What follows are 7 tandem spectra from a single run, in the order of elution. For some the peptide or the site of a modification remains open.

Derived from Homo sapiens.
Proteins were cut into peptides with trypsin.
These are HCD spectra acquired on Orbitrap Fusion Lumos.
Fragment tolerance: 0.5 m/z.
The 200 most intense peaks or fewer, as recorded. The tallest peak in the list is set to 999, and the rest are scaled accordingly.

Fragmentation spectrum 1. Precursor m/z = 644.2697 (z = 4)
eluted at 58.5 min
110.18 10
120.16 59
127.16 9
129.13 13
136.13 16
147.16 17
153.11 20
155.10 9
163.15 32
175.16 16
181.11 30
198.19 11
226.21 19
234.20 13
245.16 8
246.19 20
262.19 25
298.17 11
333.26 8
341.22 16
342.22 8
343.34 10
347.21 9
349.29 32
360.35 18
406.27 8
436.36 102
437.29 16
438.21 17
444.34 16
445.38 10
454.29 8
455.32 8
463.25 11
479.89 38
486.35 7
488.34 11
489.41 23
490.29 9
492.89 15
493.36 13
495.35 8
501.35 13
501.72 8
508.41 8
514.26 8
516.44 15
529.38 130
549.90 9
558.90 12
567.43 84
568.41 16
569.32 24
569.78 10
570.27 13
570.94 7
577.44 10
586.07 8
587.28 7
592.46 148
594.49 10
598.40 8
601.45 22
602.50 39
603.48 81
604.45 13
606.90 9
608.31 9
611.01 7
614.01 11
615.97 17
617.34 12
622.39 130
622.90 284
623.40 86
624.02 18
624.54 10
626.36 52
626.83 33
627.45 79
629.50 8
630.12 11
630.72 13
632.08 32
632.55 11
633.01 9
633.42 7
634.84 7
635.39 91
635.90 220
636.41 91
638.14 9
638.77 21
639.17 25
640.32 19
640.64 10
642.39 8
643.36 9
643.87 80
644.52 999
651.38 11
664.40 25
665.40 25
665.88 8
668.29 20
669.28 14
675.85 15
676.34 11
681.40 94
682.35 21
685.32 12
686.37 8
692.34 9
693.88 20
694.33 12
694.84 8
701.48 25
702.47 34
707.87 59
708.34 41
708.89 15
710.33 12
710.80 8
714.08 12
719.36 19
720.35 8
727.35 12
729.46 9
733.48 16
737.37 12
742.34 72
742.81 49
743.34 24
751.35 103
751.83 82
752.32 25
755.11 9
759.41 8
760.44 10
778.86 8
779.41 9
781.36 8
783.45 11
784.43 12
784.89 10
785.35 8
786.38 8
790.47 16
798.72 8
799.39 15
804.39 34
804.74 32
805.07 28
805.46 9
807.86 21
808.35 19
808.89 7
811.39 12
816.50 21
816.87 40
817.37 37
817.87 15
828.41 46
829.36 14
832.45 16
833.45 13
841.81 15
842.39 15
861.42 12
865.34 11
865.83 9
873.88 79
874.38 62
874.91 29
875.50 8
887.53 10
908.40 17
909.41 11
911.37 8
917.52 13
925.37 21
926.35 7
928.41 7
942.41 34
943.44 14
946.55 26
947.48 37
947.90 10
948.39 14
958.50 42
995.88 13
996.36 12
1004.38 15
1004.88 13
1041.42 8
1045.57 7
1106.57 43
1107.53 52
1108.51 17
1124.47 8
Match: GPPSR[Methyl]GGHM[Oxidation]DDGGYSMNFNMSSSR (likely, 75%)
Precursor neutral mass: 2573.050 Da
Assigned peaks:
262.19	y2
349.29	y3
436.36	y4
567.43	y5
681.40	y6
828.41	y7
942.41	y8
155.10	b2
760.44	b8
569.32	b11^2
626.36	b13^2
707.87	b14^2
751.35	b15^2
816.87	b16^2
873.88	b17^2
947.48	b18^2
110.18	immonium H
120.16	immonium F
136.13	immonium Y
437.29	y4 13C
568.41	y5 13C
682.35	y6 13C
829.36	y7 13C
943.44	y8 13C

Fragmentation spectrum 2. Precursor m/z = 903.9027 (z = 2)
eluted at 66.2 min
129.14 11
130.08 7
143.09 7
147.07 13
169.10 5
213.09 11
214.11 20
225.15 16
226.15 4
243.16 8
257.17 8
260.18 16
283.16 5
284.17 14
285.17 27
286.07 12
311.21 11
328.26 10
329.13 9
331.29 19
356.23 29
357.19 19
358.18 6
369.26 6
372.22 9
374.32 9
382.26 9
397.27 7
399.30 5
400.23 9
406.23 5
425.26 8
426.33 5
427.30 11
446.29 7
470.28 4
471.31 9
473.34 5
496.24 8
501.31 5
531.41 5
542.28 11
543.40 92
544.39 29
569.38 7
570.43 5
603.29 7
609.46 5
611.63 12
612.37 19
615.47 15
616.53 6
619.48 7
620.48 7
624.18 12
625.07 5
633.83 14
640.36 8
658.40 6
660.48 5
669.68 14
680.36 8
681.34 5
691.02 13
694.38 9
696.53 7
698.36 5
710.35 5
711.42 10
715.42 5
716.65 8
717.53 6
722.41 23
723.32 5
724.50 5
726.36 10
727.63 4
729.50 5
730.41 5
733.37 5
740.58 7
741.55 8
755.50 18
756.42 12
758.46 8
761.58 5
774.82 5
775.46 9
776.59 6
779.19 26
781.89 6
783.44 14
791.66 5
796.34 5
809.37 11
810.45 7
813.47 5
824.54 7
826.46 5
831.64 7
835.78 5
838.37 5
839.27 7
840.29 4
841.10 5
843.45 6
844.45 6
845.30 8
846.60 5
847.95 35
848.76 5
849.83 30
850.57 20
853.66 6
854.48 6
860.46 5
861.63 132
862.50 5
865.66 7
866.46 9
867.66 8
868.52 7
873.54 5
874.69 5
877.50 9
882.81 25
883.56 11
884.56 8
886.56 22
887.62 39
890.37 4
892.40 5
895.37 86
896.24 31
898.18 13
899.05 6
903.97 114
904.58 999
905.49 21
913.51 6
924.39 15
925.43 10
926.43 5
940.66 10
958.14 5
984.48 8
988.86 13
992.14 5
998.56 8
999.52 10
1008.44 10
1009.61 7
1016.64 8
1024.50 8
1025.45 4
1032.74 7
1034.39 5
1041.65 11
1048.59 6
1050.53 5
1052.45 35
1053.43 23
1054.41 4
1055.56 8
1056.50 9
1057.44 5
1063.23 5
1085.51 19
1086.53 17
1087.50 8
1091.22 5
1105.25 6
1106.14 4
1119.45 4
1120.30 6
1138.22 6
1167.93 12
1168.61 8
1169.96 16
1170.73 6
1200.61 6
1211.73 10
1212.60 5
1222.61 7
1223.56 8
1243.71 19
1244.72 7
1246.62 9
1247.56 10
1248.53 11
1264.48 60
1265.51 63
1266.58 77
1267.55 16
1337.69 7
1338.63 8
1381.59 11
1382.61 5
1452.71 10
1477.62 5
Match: MN[Ammonia-loss]GALDHSDQPDPDAIK (likely, 65%)
Precursor neutral mass: 1805.791 Da
Assigned peaks:
147.07	y1
260.18	y2
331.29	y3
446.29	y4
543.40	y5
658.40	y6
755.50	y7
998.56	y9
1085.51	y10
1222.61	y11
1337.69	y12
357.19	b4
470.28	b5
722.41	b7
809.37	b8
924.39	b9
1052.45	b10
1264.48	b12
129.14	y1-H2O
640.36	y6-H2O
866.46	y8-NH3
1246.62	b12-H2O
1247.56	b12-NH3
694.38	a7
895.37	precursor-H2O^2
358.18	b4 13C
544.39	y5 13C
723.32	b7 13C
925.43	b9 13C
1053.43	b10 13C

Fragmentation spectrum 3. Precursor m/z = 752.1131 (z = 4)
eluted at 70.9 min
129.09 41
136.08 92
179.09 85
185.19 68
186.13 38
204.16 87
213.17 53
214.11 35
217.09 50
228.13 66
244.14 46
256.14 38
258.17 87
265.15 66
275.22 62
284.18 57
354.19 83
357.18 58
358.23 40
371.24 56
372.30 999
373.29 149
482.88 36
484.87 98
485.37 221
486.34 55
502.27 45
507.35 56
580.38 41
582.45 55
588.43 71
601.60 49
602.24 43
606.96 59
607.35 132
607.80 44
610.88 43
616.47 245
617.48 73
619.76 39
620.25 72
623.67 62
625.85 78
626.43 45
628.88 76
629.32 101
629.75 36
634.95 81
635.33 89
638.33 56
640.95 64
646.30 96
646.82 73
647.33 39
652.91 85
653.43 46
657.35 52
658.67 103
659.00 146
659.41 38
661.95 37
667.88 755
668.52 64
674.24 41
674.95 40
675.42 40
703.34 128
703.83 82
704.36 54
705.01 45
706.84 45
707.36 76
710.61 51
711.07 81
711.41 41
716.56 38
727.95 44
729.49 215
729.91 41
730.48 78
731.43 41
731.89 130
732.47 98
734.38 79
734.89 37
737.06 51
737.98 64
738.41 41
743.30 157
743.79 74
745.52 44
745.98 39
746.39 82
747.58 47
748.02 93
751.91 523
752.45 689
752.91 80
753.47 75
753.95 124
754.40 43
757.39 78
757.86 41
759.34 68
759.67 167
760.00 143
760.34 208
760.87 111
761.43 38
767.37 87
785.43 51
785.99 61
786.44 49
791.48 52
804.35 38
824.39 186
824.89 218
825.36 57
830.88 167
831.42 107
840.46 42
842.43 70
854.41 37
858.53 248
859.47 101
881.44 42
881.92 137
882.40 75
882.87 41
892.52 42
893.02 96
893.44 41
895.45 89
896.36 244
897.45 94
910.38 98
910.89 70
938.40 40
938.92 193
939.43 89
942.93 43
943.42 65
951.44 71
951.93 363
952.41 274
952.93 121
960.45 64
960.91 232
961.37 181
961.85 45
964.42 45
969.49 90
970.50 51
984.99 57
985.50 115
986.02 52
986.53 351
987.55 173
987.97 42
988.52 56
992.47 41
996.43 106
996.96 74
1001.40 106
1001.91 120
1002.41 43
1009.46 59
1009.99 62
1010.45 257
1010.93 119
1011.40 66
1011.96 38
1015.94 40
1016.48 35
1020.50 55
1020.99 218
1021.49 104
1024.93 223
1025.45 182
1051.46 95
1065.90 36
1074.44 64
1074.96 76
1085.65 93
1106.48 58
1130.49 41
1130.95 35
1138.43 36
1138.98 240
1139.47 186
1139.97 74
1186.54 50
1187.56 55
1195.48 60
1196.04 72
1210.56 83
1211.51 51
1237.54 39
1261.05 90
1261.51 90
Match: GRGGPPGQFHDNANGGQN[Deamidated]GTVQEIMIPAGK (likely, 65%); GRGGPPGQFHDNAN[Deamidated]GGQNGTVQEIMIPAGK (long shot, 20%); GRGGPPGQFHDN[Deamidated]ANGGQNGTVQEIMIPAGK (long shot, 5%); GRGGPPGQFHDNANGGQ[Deamidated]NGTVQEIMIPAGK (long shot, 5%)
Positional isomers that this scan does not fully resolve.
Taxon: Homo sapiens
Precursor neutral mass: 3004.423 Da
Assigned peaks for the leading candidate:
204.16	y2
275.22	y3
372.30	y4
485.37	y5
616.47	y6
729.49	y7
858.53	y8
986.53	y9
1085.65	y10
707.36	b8
854.41	b9
1106.48	b11
703.34	b14^2
731.89	b15^2
824.39	b17^2
881.92	b18^2
910.38	b19^2
960.91	b20^2
1010.45	b21^2
1138.98	b23^2
1261.05	b25^2
258.17	y3-NH3
951.93	b20-H2O^2
354.19	b8^2 or y4-H2O
373.29	y4 13C
486.34	y5 13C
617.48	y6 13C
859.47	y8 13C
987.55	y9 13C

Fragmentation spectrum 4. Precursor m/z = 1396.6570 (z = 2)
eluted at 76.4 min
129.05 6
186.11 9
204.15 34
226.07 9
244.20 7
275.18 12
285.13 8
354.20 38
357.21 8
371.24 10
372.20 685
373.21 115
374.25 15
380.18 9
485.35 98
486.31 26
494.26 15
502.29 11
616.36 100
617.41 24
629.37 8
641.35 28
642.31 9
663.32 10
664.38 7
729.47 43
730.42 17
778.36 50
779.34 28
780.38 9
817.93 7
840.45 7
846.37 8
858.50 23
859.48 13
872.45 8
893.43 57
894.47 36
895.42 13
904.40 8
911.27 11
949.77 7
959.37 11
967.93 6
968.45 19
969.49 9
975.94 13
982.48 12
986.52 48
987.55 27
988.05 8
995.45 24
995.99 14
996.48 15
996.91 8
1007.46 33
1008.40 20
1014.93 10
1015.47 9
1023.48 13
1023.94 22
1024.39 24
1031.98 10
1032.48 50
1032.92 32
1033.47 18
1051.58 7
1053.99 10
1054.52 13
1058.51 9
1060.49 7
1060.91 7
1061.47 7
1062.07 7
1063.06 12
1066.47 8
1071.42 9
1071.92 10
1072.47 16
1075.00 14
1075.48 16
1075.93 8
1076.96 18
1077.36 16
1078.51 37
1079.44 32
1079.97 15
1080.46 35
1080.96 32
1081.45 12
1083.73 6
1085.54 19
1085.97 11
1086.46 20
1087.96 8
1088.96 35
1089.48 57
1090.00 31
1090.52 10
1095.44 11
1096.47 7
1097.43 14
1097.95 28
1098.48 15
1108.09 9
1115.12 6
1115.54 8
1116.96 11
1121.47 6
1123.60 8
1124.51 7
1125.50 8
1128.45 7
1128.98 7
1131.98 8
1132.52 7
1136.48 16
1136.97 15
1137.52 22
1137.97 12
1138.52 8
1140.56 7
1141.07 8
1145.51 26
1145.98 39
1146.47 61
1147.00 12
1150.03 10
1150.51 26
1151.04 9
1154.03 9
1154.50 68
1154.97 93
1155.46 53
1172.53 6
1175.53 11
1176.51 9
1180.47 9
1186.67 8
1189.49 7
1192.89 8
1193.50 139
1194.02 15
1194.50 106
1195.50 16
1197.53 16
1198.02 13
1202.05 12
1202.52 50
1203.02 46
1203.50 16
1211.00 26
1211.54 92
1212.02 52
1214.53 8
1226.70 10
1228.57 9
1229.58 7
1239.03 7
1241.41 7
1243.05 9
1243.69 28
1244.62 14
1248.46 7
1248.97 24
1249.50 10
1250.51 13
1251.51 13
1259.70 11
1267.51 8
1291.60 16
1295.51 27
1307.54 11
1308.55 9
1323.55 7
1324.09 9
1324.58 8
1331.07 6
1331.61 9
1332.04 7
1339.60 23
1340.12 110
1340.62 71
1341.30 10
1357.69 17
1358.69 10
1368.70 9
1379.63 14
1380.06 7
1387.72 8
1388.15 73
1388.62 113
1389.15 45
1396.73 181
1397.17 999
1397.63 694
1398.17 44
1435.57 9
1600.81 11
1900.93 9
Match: GGPPGQFHDNAN[Deamidated]GGQNGTVQEIMIPAGK (likely, 80%); GGPPGQFHDN[Deamidated]ANGGQNGTVQEIMIPAGK (long shot, 15%)
Positional isomers that this scan does not fully resolve.
Taxon: Homo sapiens
Precursor neutral mass: 2791.299 Da
Assigned peaks for the leading candidate:
204.15	y2
372.20	y4
485.35	y5
616.36	y6
729.47	y7
858.50	y8
986.52	y9
1085.54	y10
1243.69	y12
1357.69	y13
1340.12	y26^2
494.26	b6
641.35	b7
778.36	b8
893.43	b9
1007.46	b10
1078.51	b11
1193.50	b12
1089.48	b22^2
1154.97	b23^2
1211.54	b24^2
354.20	y4-H2O
1340.62	y13-NH3
1388.62	precursor-NH3^2
373.21	y4 13C
486.31	y5 13C
617.41	y6 13C
642.31	b7 13C
730.42	y7 13C
779.34	b8 13C
859.48	y8 13C
894.47	b9 13C
987.55	y9 13C
1008.40	b10 13C
1079.44	b11 13C
1244.62	y12 13C
1358.69	y13 13C

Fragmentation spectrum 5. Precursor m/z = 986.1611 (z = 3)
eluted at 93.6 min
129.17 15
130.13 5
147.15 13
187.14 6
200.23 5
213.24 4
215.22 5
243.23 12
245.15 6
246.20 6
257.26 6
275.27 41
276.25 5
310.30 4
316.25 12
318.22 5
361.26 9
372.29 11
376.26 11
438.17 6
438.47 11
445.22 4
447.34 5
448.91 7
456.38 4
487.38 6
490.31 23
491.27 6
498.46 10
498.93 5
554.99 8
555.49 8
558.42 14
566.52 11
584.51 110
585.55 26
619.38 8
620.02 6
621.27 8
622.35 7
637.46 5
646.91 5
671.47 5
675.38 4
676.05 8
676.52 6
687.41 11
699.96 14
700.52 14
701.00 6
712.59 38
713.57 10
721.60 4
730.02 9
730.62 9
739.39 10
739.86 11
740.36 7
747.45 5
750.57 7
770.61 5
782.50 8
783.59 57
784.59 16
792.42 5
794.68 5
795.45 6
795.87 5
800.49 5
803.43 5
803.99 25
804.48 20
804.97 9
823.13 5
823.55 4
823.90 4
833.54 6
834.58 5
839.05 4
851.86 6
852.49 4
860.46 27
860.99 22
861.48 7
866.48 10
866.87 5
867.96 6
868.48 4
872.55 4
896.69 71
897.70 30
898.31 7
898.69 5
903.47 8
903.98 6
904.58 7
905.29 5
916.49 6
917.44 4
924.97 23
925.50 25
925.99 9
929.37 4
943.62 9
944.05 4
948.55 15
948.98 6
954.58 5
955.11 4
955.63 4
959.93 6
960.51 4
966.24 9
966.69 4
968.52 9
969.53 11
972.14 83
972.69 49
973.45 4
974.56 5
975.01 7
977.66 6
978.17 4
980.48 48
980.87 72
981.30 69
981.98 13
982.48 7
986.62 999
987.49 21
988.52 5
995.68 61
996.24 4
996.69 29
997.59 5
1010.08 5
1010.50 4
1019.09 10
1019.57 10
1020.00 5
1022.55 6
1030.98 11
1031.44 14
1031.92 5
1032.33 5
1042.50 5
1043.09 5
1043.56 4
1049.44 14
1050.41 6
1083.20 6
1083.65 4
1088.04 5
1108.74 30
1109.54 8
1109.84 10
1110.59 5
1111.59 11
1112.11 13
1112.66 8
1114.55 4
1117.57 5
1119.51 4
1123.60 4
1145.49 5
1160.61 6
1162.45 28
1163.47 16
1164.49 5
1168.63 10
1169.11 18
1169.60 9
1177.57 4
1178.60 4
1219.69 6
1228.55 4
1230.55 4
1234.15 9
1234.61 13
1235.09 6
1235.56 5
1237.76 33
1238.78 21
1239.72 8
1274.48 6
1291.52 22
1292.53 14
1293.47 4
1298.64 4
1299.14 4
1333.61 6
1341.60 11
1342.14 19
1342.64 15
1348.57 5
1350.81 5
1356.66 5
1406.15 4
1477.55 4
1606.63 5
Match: [Carbamyl]-AMDEMNGKEIEGEEIEIVLAKPPDKK (toss-up, 50%)
Precursor neutral mass: 2955.461 Da
Assigned peaks:
147.15	y1
275.27	y2
487.38	y4
584.51	y5
712.59	y6
783.59	y7
896.69	y8
995.68	y9
498.46	y9^2
1108.74	y10
1237.76	y11
1350.81	y12
1019.09	y18^2
1112.11	y20^2
1169.11	y21^2
1234.61	y22^2
866.48	y23^3
948.55	y25^3
361.26	b3
490.31	b4
621.27	b5
792.42	b7
1049.44	b9
1162.45	b10
1291.52	b11
1348.57	b12
739.39	b13^2
1606.63	b14
803.99	b14^2
860.46	b15^2
924.97	b16^2
981.30	b17^2
1030.98	b18^2
1341.60	b24^2
129.17	y1-H2O
372.29	y3-H2O
972.69	b17-H2O^2
980.48	precursor-H2O^3
491.27	b4 13C
585.55	y5 13C
713.57	y6 13C
784.59	y7 13C
897.70	y8 13C
1050.41	b9 13C
1163.47	b10 13C
1238.78	y11 13C
1292.53	b11 13C

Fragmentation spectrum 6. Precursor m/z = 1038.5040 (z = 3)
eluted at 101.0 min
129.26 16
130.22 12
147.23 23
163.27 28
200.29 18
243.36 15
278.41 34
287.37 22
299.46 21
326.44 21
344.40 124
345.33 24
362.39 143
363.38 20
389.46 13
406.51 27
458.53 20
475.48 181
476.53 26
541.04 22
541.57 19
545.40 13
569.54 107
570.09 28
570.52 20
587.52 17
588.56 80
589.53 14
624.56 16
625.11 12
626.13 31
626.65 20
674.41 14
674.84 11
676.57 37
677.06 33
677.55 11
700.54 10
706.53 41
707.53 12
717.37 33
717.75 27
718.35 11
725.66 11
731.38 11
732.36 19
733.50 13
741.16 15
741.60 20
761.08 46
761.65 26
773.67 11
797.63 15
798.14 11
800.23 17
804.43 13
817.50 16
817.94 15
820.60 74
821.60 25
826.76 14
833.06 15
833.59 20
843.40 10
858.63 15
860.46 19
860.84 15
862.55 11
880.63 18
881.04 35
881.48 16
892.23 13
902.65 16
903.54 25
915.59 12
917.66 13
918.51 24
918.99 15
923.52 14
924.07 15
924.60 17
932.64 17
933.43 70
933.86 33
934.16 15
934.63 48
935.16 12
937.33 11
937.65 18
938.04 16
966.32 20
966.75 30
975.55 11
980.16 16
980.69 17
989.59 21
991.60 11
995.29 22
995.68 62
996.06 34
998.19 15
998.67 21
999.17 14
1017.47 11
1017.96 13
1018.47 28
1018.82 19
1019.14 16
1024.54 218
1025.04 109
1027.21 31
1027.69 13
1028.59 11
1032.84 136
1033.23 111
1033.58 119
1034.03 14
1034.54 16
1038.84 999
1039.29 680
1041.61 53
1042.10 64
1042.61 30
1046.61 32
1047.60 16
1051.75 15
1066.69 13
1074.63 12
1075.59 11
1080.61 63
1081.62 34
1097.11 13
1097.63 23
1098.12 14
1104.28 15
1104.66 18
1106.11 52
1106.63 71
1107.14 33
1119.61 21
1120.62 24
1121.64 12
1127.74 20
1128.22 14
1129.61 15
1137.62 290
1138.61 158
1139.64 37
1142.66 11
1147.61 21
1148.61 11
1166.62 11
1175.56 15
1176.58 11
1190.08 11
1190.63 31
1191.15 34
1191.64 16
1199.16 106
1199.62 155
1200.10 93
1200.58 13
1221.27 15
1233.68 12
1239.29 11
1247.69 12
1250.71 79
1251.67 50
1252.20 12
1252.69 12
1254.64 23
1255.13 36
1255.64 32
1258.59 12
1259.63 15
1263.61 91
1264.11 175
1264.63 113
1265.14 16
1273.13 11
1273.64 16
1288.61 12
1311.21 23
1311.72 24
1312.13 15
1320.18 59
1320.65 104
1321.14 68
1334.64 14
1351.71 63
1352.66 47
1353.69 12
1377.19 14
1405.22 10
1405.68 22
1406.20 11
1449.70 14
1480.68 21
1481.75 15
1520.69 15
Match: [Carbamyl]-SSSGLLEWESKSDALETLGFLNHYQMK (very likely, 90%)
Formula: C137H209N35O46S
Taxon: Homo sapiens
Precursor neutral mass: 3112.490 Da
Stretches of unproven order: S1-G4, W8-E9, S10-A14, L15-E16, F20-L21, M26-K27
Assigned peaks:
278.41	y2
406.51	y3
569.54	y4
706.53	y5
820.60	y6
1080.61	y8
1137.62	y9
626.13	y10^2
676.57	y11^2
1041.61	y18^2
1199.16	y20^2
1263.61	y21^2
918.51	y23^3
362.39	b4
475.48	b5
588.56	b6
761.08	b14^2
200.29	b2-H2O
287.37	b3-H2O
344.40	b4-H2O
363.38	b4 13C
476.53	b5 13C
589.53	b6 13C
707.53	y5 13C
821.60	y6 13C
1081.62	y8 13C
1138.61	y9 13C

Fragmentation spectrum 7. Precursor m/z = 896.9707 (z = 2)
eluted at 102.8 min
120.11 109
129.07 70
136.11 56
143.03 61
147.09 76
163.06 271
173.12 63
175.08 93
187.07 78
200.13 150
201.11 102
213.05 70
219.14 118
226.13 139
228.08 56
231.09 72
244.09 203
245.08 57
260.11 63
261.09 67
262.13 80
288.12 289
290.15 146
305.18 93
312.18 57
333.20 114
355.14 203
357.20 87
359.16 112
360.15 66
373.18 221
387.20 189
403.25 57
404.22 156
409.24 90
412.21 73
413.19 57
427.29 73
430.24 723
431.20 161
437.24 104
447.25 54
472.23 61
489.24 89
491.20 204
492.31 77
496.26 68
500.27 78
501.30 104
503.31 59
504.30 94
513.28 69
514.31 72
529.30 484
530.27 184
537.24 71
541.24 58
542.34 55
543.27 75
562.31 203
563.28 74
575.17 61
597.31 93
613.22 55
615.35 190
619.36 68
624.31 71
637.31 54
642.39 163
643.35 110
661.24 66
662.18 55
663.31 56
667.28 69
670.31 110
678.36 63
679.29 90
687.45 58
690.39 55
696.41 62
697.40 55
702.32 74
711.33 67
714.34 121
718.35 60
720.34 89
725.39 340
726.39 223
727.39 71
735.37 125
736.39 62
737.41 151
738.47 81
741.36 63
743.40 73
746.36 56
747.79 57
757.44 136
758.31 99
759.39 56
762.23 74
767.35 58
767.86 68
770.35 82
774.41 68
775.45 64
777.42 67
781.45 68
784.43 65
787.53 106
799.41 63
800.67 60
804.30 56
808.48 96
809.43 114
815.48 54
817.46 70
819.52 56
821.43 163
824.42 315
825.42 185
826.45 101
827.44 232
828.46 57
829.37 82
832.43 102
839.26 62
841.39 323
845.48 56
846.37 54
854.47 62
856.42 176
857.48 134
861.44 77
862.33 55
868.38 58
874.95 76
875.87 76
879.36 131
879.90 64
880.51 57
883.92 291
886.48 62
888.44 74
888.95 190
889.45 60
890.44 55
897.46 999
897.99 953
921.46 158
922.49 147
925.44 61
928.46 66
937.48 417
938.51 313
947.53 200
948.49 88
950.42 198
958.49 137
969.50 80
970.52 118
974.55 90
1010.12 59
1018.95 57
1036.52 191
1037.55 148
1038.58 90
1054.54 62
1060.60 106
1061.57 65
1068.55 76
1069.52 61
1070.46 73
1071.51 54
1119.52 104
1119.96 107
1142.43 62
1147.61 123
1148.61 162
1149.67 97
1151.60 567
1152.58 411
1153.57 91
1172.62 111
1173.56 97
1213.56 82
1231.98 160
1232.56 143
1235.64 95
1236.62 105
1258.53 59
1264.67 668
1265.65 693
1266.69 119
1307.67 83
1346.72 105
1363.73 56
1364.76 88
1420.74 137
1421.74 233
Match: [Carbamyl]-VTEGVLDVIVYASAADK (very likely, 90%)
Formula: C79H129N19O28
Taxon: Homo sapiens
Precursor neutral mass: 1791.927 Da
Stretches of unproven order: none
Assigned peaks:
147.09	y1
262.13	y2
333.20	y3
404.22	y4
491.20	y5
562.31	y6
725.39	y7
824.42	y8
937.48	y9
1036.52	y10
1151.60	y11
1264.67	y12
1363.73	y13
1420.74	y14
143.03	b1
244.09	b2
373.18	b3
430.24	b4
529.30	b5
642.39	b6
757.44	b7
856.42	b8
969.50	b9
1068.55	b10
129.07	y1-H2O
387.20	y4-NH3
226.13	b2-H2O
355.14	b3-H2O
412.21	b4-H2O
624.31	b6-H2O
501.30	a5
136.11	immonium Y
431.20	b4 13C
492.31	y5 13C
530.27	b5 13C
563.28	y6 13C
825.42	y8 13C
938.51	y9 13C
1037.55	y10 13C
1069.52	b10 13C
1152.58	y11 13C